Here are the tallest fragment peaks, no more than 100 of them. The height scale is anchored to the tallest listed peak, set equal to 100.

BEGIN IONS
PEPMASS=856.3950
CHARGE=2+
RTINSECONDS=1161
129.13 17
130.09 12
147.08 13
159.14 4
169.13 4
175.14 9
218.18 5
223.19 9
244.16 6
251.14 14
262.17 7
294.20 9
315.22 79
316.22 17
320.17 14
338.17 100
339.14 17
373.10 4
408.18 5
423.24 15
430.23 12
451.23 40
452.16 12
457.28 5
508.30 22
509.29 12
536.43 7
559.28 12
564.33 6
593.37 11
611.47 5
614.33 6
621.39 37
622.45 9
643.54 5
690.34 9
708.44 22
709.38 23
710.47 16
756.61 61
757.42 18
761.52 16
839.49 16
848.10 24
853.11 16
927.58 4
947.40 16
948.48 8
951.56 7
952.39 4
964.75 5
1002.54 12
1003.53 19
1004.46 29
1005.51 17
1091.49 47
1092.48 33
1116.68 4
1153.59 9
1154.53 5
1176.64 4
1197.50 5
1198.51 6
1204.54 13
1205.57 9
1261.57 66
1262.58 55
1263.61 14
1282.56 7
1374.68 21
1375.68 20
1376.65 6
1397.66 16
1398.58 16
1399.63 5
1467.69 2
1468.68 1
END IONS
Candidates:
1. AEHLGLSGADSDEDPAK | 99%
Molecular formula: C70H110N20O30 | Theoretical neutral mass: 1710.7697 Da | Mass error: +3.4 ppm | Bonds covered: 13 of 16 | Protein: Protein cordon-bleu (Cobl, Q5NBX1) | Position in protein: 262-278 | Precursor neutral mass: 1710.775 Da
Interpreted peaks:
y1-H2O	129.13
y1	147.08
y2	218.18
y3	315.22
b3-H2O	320.17
b3	338.17
a4	423.24
y4	430.23
b4	451.23
b4 M+1	452.16
b5	508.30
y5	559.28
a6	593.37
b6	621.39
b6 M+1	622.45
b7-H2O	690.34
b7	708.44
y15²⁺	756.61
y7	761.52
y9	947.40
y9 M+1	948.48
b10	951.56
b10 M+1	952.39
y10	1004.46
y10 M+1	1005.51
y11	1091.49
y11 M+1	1092.48
b12	1153.59
b12 M+1	1154.53
y12	1204.54
y12 M+1	1205.57
y13	1261.57
y13 M+1	1262.58
b13	1282.56
y14	1374.68
y14 M+1	1375.68
b14	1397.66
b14 M+1	1398.58

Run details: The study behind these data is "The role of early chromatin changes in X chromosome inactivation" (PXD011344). The biological source of the sample is Mus musculus. Sample conditions: strain: TX1072 female embryonic stem cell line or derived clone; material: embryonic stem cell nuclear extract; extract: anti-FLAG immunoprecipitation, on-bead digest. The protease here was trypsin. Instrument = Orbitrap Fusion; fragmentation = HCD. Low-resolution MS/MS; allow 0.5 m/z on fragment masses.